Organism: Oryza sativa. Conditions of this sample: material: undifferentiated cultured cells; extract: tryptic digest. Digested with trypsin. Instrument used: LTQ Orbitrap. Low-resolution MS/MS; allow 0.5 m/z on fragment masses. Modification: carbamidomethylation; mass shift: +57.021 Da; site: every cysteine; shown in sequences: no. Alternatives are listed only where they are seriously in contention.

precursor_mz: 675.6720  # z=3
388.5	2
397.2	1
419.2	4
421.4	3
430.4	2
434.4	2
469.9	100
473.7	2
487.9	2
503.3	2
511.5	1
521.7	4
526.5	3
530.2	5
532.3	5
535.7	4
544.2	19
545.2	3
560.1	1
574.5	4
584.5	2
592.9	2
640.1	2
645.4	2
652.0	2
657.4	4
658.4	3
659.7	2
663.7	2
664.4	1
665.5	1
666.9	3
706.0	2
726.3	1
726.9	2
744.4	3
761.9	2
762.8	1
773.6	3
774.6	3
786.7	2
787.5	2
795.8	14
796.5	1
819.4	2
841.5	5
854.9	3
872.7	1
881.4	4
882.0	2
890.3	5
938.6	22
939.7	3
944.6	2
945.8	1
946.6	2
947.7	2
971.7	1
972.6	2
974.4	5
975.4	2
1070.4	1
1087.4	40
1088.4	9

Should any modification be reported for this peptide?
No, there is none to report.

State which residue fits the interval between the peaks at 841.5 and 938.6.
The observed gap, 97.1, agrees with the residue mass of proline (P), 97.1.

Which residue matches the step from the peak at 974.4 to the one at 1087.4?
The interval measures 113.0 and matches leucine or isoleucine (L/I), residue mass 113.1.

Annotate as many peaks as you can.
y(6) (574.5), y(8) (744.4), y(9) (841.5), y(9)(2+) (421.4), y(10) (938.6), y(10)(2+) (469.9), y(11)(2+) (526.5), b(7) (974.4), b(8) (1087.4), b(8)(2+) (544.2), b(9)(2+) (592.9), b(13)(2+) (761.9), b(15)(2+) (854.9), y(10) isotope (939.7), b(7) isotope (975.4), b(8) isotope (1088.4)

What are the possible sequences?
MHLYNEWLPPAVADAAAR
ID confidence: very high, 99%
Runners-up: -

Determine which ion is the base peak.
Ion y(10)(2+) is the peak at m/z 469.9: the last 10 residues (PPAVADAAAR), charge 2+.